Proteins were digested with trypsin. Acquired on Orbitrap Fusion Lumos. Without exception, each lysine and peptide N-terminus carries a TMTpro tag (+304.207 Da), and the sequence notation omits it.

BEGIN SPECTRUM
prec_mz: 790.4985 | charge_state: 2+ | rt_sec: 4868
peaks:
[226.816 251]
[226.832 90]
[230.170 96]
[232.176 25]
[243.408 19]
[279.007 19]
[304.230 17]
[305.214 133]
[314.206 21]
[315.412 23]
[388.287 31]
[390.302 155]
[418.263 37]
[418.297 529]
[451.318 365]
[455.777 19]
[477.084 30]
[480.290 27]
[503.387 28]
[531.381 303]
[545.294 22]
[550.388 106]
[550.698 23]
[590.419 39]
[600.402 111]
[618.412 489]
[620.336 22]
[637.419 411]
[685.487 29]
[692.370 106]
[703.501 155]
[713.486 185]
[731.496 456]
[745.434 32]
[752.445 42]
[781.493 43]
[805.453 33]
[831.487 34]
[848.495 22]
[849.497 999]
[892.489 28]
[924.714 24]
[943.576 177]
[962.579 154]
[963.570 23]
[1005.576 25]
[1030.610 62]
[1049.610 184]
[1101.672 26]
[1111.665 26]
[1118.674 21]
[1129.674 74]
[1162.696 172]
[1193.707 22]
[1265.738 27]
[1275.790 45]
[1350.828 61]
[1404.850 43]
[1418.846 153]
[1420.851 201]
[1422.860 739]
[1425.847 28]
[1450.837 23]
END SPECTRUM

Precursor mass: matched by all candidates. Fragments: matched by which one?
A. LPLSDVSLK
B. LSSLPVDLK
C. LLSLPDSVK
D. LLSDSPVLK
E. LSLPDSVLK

C = LLSLPDSVK. b and y ions matched: 4 for A, 4 for B, 15 for C, 8 for D and 6 for E.

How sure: 99%
Assignments:
305.214,cleaved tag
314.206,internal-LSL
390.302,a1
418.297,b1
451.318,y1
503.387,a2
531.381,b2
550.388,y2
590.419,a3
600.402,b3-18
618.412,b3
637.419,y3
703.501,a4
713.486,b4-18
731.496,b4
752.445,y4
781.493,precursor-18(2+)
831.487,y5-18
849.497,y5
943.576,b6
962.579,y6
1030.610,b7
1049.610,y7
1111.665,b8-18
1129.674,b8
1162.696,y8